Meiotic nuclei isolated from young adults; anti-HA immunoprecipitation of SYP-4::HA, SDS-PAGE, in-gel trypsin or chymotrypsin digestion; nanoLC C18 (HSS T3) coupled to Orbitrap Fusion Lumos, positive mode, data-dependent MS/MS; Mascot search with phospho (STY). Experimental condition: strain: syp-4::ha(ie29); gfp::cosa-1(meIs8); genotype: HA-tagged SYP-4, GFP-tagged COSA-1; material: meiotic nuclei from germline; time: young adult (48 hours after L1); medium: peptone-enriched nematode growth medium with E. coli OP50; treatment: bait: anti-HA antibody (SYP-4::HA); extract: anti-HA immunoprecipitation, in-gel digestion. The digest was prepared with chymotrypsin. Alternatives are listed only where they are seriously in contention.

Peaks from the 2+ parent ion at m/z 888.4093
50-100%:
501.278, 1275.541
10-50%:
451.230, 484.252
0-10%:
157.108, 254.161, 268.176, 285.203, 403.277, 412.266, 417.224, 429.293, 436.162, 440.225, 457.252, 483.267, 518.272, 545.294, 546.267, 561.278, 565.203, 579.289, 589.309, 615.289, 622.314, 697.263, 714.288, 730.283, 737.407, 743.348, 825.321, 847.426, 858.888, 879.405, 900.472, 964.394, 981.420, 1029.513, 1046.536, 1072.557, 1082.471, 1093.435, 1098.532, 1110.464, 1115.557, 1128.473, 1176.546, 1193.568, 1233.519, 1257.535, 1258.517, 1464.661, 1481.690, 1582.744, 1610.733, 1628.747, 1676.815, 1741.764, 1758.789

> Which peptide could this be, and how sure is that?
{"RKTDPRYEC[Trioxidation]QREF": "90%"}

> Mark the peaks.
254.161: int. PR
268.176: b(2)-NH3
285.203: b(2)
417.224: int. PRY
436.162: int. C[Trioxidation]QR
451.230: y(3)
483.267: b(4)-H2O
484.252: b(4)-NH3
501.278: b(4)
546.267: int. PRYE
561.278: y(4)-H2O
565.203: int. EC[Trioxidation]QR
579.289: y(4)
697.263: int. PRYEC[Trioxidation]
730.283: y(5)
737.407: b(6)-NH3
825.321: int. PRYEC[Trioxidation]Q
879.405: p-H2O^2+
900.472: b(7)-NH3
1029.513: b(8)-NH3
1046.536: b(8)
1257.535: y(9)-H2O
1258.517: y(9)-NH3
1275.541: y(9)
1464.661: b(11)-NH3
1481.690: b(11)
1582.744: a(12)
1610.733: b(12)

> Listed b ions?
b2, b4, b8, b11 and b12.

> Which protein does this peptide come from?
Probable citrate synthase, mitochondrial (cts-1, P34575), residues 353 to 365.

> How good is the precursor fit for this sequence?
The error is -0.9 ppm, given a calculated m/z of 888.4101.